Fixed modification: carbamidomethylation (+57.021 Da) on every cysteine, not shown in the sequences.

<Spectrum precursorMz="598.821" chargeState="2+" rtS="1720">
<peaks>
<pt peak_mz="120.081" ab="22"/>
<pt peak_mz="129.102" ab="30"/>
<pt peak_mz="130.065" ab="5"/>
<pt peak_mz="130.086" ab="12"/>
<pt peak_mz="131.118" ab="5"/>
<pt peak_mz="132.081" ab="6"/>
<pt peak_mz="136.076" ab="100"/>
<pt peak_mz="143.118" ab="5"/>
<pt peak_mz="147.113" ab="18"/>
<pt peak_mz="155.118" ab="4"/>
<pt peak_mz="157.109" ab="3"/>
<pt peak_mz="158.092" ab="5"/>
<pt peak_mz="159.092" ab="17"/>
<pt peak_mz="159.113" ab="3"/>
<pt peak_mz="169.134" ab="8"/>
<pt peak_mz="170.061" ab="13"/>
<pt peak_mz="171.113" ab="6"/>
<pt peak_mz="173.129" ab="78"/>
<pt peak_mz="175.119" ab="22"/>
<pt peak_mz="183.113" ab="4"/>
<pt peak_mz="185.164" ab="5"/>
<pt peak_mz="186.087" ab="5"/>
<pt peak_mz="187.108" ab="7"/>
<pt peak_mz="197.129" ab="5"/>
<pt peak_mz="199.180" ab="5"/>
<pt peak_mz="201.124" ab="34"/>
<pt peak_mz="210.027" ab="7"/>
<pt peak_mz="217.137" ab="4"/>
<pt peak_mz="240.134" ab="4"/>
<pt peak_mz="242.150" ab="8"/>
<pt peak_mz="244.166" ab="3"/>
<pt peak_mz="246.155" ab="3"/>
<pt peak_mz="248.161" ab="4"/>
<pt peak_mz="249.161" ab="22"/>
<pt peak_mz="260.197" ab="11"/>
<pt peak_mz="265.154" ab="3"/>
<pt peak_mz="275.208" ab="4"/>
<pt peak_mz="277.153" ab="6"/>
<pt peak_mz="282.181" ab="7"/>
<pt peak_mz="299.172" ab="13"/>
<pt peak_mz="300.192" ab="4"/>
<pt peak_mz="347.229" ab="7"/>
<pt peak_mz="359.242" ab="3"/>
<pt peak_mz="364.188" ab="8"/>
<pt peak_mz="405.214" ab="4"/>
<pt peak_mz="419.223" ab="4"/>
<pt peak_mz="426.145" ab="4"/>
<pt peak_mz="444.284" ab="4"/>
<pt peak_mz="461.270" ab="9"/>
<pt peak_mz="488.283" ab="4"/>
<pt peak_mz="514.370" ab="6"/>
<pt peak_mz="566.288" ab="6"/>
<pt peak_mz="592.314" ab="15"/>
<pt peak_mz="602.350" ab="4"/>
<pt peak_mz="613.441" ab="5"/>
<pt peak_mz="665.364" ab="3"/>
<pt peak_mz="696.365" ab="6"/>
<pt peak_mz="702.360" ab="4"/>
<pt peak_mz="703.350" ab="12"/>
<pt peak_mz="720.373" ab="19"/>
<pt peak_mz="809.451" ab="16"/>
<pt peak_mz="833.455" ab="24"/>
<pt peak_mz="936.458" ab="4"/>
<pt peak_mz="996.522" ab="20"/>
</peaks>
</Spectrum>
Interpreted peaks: 129.102 = y1-H2O, 130.086 = y1-NH3, 136.076 = Y immonium, 147.113 = y1, 173.129 = a2, 183.113 = b2-H2O, 201.124 = b2, 242.150 = internal LQ, 249.161 = internal LY-CO, 260.197 = y2, 277.153 = internal LY, 347.229 = y3, 364.188 = b3, 405.214 = internal YLQ, 461.270 = y4, 592.314 = y5, 702.360 = y6-H2O, 703.350 = y6-NH3, 720.373 = y6, 833.455 = y7, 996.522 = y8
Proposed peptide: SLYLQMNSLK, probability 99%
PTMs: none | Elemental formula: C53H89N13O16S | Theoretical neutral mass: 1195.6271 Da | Bond coverage: 8 of 9 | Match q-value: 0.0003 | Species: Homo sapiens | Precursor neutral mass: 1195.627 Da | Termini: one end was not made by the enzyme | Residues the ladder does not order: S1-L2

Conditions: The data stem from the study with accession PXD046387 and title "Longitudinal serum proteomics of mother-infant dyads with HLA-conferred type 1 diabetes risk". The sample originates from Homo sapiens. Sample conditions: material: serum; clinical group: HLA-conferred type 1 diabetes risk; time: time of delivery. The proteins had been digested by trypsin. Peptides were fragmented with HCD and the spectra were recorded on Q Exactive HF.